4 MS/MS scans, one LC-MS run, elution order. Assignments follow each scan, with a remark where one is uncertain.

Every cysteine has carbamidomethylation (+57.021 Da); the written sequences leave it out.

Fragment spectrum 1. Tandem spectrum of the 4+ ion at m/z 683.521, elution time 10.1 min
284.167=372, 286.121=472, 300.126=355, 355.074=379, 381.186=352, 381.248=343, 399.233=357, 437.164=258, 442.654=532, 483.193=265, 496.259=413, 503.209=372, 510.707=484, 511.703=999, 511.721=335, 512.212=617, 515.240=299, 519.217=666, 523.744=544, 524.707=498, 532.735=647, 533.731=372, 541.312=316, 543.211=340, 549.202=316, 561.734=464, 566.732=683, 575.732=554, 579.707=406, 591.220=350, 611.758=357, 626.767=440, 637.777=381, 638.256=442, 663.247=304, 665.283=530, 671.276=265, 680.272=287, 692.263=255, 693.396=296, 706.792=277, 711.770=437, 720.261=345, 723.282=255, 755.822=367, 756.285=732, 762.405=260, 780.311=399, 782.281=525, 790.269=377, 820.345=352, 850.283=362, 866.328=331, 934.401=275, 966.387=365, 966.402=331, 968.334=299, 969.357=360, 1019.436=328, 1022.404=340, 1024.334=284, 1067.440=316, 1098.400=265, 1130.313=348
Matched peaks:
284.17 y2
496.26 y4
968.33 y7
549.20 y8++
663.25 y12++
720.26 y14++
969.36 y22++
680.27 b8
483.19 b13++
1022.40 b14
511.70 b14++
575.73 b16++
782.28 y16-H2O++
566.73 b16-H2O++
637.78 b18-H2O++
638.26 b18-NH3++
780.31 b23-H2O++
Peptide call: AGDQHGGGGGGGGGAGAAGGGGGGENY[+79.9663]DDPHK (probable)

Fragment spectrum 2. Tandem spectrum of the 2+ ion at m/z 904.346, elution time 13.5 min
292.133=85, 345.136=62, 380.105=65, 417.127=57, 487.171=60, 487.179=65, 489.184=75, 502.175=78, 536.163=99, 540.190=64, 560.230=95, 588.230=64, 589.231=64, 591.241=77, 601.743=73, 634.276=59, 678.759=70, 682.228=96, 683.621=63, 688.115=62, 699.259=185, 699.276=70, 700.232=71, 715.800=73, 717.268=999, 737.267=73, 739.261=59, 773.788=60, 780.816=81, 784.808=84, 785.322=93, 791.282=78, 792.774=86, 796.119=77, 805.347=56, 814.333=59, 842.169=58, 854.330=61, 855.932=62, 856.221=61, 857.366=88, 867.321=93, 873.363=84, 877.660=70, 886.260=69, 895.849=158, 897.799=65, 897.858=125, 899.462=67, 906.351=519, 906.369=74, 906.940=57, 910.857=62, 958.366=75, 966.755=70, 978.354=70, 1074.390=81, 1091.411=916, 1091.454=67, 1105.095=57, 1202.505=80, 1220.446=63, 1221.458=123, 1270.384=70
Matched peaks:
737.27 y7
1091.41 y11
1220.45 y12
487.18 b4
588.23 b5
717.27 b6
814.33 b7
417.13 y4-NH3
1074.39 y11-NH3
699.26 b6-H2O
700.23 b6-NH3
854.33 b8-NH3
345.14 a3
560.23 a5
Peptide call: NEENTEPGAESSENADD (likely)

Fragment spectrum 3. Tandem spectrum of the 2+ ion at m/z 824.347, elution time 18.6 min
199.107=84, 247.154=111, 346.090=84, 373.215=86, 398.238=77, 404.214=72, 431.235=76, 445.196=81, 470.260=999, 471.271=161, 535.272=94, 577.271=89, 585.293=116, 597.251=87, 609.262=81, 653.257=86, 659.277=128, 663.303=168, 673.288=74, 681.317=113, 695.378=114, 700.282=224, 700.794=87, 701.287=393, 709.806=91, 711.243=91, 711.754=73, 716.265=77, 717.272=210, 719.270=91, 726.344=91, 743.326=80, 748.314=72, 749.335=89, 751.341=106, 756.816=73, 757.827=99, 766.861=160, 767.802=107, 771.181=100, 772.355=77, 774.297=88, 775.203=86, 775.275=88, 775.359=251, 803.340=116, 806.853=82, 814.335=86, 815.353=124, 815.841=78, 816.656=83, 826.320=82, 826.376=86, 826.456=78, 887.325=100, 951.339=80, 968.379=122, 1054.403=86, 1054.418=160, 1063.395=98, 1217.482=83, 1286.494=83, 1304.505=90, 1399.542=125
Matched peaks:
373.22 y3
470.26 y4
585.29 y5
1217.48 y10
1304.51 y11
717.27 y12++
767.80 y13++
1063.40 b9
1286.49 y11-H2O
775.36 precursor-H3PO4++
815.35 precursor-H2O++
815.84 precursor-NH3++
Peptide call: LTESY[+79.9663]SSSQDPPEK (unlikely); or LTESYS[+79.9663]SSQDPPEK (unlikely); or LTESYSSS[+79.9663]QDPPEK (unlikely); or LTESYSS[+79.9663]SQDPPEK (unlikely)

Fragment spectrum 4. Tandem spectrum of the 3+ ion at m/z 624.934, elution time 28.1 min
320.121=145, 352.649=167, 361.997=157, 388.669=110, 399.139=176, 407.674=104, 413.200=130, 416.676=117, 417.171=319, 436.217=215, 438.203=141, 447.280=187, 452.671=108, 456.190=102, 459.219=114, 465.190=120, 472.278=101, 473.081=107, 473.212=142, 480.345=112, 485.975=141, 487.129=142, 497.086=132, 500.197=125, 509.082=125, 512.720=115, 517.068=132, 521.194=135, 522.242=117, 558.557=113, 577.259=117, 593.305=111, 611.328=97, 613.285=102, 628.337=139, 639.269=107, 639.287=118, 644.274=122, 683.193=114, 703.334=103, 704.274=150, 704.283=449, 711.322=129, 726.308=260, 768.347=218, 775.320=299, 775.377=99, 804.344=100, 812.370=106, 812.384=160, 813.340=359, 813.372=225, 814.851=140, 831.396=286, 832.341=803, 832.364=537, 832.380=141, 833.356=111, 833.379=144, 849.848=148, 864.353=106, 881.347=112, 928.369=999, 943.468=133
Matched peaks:
472.28 y4
639.27 y5
726.31 y6
813.34 y7
928.37 y8
399.14 b4
500.20 b5
704.28 b7
352.65 b7++
775.32 b8
832.34 b9
416.68 b9++
473.21 b10++
628.34 y6-H3PO4
943.47 y9-H3PO4
512.72 y9-NH3++
711.32 b8-CH4SO
768.35 b9-CH4SO
407.67 b9-H2O++
814.85 b17-H3PO4++
804.34 a9
Peptide call: M[+15.9949]HGGTGFAGIDSSS[+79.9663]PEVK (probable); or M[+15.9949]HGGTGFAGIDSS[+79.9663]SPEVK (unlikely)

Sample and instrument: The analysed material came from Homo sapiens. The sample: strain: HEK293T; material: cell lysate; extract: TiO2 phosphopeptide enrichment. The digestion used trypsin.